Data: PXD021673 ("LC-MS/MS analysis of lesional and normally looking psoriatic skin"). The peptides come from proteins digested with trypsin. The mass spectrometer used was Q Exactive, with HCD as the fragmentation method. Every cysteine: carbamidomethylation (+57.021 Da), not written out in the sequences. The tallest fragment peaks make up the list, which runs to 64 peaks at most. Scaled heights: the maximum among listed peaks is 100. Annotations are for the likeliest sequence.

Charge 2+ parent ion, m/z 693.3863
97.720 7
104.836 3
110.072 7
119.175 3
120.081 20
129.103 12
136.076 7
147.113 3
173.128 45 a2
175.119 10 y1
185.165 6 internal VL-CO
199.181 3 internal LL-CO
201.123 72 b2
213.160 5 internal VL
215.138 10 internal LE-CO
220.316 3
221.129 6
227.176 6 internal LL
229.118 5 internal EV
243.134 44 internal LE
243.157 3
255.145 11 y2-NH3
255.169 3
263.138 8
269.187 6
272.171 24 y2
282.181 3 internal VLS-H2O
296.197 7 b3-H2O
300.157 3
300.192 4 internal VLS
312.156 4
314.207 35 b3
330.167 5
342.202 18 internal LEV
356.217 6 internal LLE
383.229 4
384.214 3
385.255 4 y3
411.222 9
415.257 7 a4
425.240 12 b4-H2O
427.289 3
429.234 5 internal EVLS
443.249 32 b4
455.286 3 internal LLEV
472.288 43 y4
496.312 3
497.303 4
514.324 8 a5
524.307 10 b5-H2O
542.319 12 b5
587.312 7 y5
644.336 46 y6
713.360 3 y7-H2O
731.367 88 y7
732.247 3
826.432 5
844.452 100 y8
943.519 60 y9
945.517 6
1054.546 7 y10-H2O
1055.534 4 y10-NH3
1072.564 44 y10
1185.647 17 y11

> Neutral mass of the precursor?
It is 1384.758 Da, since (m/z − 1.00728) × 2 gives that value.

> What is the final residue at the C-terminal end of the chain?
Arginine, written R.

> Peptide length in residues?
A total of 13 residues.

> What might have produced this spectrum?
{"SLLEVLSGDSLPR": "confident"}

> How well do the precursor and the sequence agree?
The m/z calculates to 693.3854, so the error is +1.3 ppm.

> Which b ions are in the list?
b2, b3, b4 and b5.

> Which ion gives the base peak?
That's y8 at m/z 844.452, in other words the last 8 residues (LSGDSLPR), charge 1+.

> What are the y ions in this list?
y1, y2, y3, y4, y5, y6, y7, y8, y9, y10 and y11.